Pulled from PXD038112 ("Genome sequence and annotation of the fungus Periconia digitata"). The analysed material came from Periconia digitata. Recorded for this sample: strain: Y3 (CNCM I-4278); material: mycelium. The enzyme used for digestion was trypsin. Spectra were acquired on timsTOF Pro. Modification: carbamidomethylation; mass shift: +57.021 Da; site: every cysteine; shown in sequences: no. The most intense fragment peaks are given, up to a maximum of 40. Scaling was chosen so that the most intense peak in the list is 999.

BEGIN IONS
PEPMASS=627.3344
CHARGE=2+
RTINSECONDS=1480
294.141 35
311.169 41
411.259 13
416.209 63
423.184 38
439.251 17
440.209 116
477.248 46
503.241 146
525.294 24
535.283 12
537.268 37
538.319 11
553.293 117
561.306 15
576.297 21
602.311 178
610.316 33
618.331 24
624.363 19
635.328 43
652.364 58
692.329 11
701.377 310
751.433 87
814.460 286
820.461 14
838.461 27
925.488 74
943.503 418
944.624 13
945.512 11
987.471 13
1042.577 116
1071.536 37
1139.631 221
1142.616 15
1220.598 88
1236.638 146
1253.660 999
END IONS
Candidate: NPVEIVVSPDGK (99%)
Modifications: none | Molecular formula: C55H92N14O19 | Mass error: -9.6 ppm | Share of listed intensity explained: 87% | Bond coverage: 8 of 11 | Protein's organism: Periconia digitata | Measured neutral mass: 1252.654 Da
Interpreted peaks: 294.141 b3-NH3+, 311.169 b3+, 416.209 y4+, 423.184 b4-NH3+, 439.251 int(PVEI), 440.209 b4+, 503.241 y5+, 535.283 b5-H2O+, 538.319 int(PVEIV), 553.293 b5+, 561.306 y11-H2O++, 602.311 y6+, 618.331 p-H2O++, 624.363 a6+, 635.328 b6-NH3+, 652.364 b6+, 701.377 y7+, 751.433 b7+, 814.460 y8+, 820.461 b8-H2O+, 838.461 b8+, 925.488 y9-H2O+, 943.503 y9+, 1042.577 y10+, 1139.631 y11+, 1253.660 p+